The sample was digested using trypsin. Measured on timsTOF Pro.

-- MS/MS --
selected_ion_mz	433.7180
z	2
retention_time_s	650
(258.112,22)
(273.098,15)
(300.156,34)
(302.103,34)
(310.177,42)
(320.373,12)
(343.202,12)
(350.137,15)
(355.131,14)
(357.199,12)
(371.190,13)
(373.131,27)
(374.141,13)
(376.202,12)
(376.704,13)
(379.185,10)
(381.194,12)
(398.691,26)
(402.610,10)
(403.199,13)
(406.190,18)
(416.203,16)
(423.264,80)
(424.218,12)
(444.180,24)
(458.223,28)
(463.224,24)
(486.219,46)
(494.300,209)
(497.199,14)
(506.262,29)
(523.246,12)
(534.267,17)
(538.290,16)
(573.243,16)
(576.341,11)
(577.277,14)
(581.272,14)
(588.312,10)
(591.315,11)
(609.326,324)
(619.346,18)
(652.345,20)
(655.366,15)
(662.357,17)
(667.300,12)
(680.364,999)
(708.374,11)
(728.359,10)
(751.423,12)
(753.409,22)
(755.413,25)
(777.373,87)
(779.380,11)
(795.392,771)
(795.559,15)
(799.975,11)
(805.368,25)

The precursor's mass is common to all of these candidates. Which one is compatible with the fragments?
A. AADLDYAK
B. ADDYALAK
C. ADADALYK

C (ADADALYK).

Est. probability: 99%
Labelled peaks: 258.112 (b3), 300.156 (int DAL), 310.177 (y2), 355.131 (b4-H2O), 423.264 (y3), 444.180 (b5), 463.224 (int DALY), 494.300 (y4), 591.315 (y5-H2O), 609.326 (y5), 662.357 (y6-H2O), 680.364 (y6), 777.373 (y7-H2O), 795.392 (y7)